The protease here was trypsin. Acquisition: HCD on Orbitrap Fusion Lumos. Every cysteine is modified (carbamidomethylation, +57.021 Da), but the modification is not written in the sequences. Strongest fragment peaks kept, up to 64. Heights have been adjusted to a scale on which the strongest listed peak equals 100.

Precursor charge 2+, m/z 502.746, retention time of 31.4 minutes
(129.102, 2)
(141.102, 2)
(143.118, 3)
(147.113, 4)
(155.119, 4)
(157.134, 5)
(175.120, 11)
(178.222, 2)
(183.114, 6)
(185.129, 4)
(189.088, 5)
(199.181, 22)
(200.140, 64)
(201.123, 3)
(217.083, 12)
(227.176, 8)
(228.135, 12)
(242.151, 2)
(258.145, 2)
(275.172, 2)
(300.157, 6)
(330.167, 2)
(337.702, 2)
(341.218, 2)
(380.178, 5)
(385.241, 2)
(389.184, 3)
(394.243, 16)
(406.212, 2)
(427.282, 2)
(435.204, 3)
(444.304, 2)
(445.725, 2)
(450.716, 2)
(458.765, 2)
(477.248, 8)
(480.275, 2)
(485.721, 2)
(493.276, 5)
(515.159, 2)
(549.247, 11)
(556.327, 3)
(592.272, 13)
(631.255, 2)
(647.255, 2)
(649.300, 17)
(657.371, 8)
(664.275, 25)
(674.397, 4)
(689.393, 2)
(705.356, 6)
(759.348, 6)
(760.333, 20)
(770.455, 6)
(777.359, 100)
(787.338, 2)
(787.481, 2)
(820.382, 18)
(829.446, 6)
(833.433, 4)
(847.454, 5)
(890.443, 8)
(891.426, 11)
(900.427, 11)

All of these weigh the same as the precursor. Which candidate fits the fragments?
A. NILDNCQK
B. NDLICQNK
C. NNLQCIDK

A (NILDNCQK).

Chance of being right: 0.99
Peak assignments: y1-H2O 129.102, y1 147.113, internal-IL-CO 199.181, a2 200.140, internal-IL 227.176, b2 228.135, y2-NH3 258.145, y2 275.172, b3 341.218, y6-H2O 2+ 380.178, y6 2+ 389.184, y3 435.204, y7 2+ 445.725, y4 549.247, y5 664.275, y6-H2O 759.348, y6-NH3 760.333, y6 777.359, y7 890.443
Probably co-isolated: SEITELRR (2+), giving y1 175.120, b2 217.083, b3 330.167, y3 444.304, y5 674.397, y6 787.481, b7 829.446